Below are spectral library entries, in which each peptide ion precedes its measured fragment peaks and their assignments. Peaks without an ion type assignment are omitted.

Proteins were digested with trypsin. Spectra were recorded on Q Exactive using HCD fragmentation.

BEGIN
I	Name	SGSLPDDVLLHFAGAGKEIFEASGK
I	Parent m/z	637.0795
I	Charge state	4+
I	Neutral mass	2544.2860
185.091: 18 = int. PD-CO
186.087: 11 = int. GAG
186.123: 17 = y2-H2O
187.107: 9 = y2-NH3
204.097: 12 = a3
204.134: 22 = y2
213.086: 28 = int. PD
214.081: 65 = b3-H2O
231.060: 10 = int. DD
232.092: 100 = b3
251.150: 20 = int. LH
285.134: 15 = int. HF
291.165: 27 = y3
327.166: 30 = b4-H2O
328.113: 89 = int. PDD
330.128: 13 = int. DDV
362.202: 37 = y4
364.234: 12 = int. LLH
398.218: 10 = int. LHF
427.180: 44 = int. PDDV
443.215: 13 = int. DDVL
491.245: 18 = y5
540.265: 38 = int. PDDVL
597.313: 15 = y12²⁺
632.832: 13 = y13²⁺
653.344: 17 = int. PDDVLL
706.361: 28 = y14²⁺
734.379: 60 = y21³⁺
751.398: 38 = y7
774.891: 46 = y15²⁺
831.433: 23 = y16²⁺
831.939: 26 = y16²⁺ isotope
880.438: 38 = y8
887.974: 31 = y17²⁺
995.026: 17 = y19²⁺
1008.524: 13 = y9
1052.536: 26 = y20²⁺
1053.039: 37 = y20²⁺ isotope
1065.550: 25 = y10
1193.609: 38 = y12
1264.652: 41 = y13
1411.722: 29 = y14
END
Match probability: 0.99